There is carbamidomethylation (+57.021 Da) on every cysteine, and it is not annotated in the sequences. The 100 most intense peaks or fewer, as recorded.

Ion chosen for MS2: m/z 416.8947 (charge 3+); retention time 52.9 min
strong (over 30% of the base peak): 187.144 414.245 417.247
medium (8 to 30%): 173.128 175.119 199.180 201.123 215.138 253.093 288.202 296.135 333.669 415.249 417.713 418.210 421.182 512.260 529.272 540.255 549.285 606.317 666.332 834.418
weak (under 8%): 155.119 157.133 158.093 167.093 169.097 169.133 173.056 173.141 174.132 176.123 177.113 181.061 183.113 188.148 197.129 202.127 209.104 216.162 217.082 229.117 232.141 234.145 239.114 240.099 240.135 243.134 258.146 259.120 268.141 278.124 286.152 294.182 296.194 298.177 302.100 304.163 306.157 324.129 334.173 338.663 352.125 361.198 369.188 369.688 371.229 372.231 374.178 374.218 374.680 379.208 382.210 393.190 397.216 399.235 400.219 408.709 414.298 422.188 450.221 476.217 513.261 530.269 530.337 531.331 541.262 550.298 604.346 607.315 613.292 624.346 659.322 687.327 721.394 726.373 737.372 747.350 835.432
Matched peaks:
158.093 y1-NH3+
169.097 int. PA
173.128 int. TV-CO
174.132 int. TV-CO isotope
175.119 y1+
176.123 y1+ isotope
183.113 int. TV-H2O
187.144 a2+
188.148 a2+ isotope
197.129 b2-H2O+
201.123 int. TV
202.127 int. TV isotope
209.104 int. AH
215.138 b2+
240.135 int. PAA
253.093 int. HD
298.177 b3-H2O+
306.157 int. PAH
324.129 int. AHD
333.669 y6++
334.173 y6++ isotope
369.188 y7++
369.688 y7++ isotope
397.216 y4-NH3+
408.709 y8-H2O++
414.245 y4+
415.249 y4+ isotope
421.182 int. PAHD
422.188 int. PAHD isotope
529.272 y5+
666.332 y6+
737.372 y7+
834.418 y8+
835.432 b8+
Best candidate: TLTVPAHDPAAR
How sure: 99%
Not ruled out: none close
Elemental formula: C54H89N17O17; Monoisotopic mass: 1247.6622 Da; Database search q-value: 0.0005; Source protein: Probable transcriptional regulator (PA0167, Q9I6W5); Position in protein: 2-13

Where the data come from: The sample was taken from Pseudomonas aeruginosa PAO1. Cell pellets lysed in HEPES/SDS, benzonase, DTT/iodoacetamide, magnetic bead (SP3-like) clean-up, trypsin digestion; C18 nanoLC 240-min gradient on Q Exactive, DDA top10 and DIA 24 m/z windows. Sample conditions: material: cells; medium: M9 minimal medium; time: 16 h (mid-log phase). Protein digestion was performed with trypsin. The instrument used was Q Exactive.